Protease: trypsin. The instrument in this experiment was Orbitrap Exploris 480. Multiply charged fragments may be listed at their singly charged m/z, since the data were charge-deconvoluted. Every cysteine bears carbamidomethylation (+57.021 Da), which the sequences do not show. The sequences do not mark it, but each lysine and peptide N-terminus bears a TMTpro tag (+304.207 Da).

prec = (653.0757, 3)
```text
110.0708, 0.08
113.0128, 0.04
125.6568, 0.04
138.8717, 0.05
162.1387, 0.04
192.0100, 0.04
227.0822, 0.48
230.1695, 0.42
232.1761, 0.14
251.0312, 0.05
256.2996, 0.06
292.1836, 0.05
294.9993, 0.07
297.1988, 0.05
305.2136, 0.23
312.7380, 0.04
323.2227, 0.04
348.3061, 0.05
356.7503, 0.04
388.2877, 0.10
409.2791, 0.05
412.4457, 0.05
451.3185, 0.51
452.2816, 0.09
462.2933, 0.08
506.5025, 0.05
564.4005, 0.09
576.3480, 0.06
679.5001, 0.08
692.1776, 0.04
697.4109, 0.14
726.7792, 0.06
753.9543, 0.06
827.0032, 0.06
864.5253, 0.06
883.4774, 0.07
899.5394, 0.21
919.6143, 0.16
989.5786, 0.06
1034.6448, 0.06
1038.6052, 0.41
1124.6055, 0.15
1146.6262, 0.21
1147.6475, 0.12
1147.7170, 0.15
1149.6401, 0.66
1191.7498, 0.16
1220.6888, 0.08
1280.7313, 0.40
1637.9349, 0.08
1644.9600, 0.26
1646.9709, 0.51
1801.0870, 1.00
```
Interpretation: KGEDIELLK
Certainty: 99%
Error: -1.2 ppm
Bonds covered: 6 of 8
Residues whose order the peaks leave open: K1-E3
Labelled peaks: 305.2136 = whole tag; 451.3185 = y1; 462.2933 = b3++; 564.4005 = y2; 576.3480 = b5++; 697.4109 = b7++; 753.9543 = b8++; 919.6143 = y5; 1034.6448 = y6; 1038.6052 = b4; 1280.7313 = b6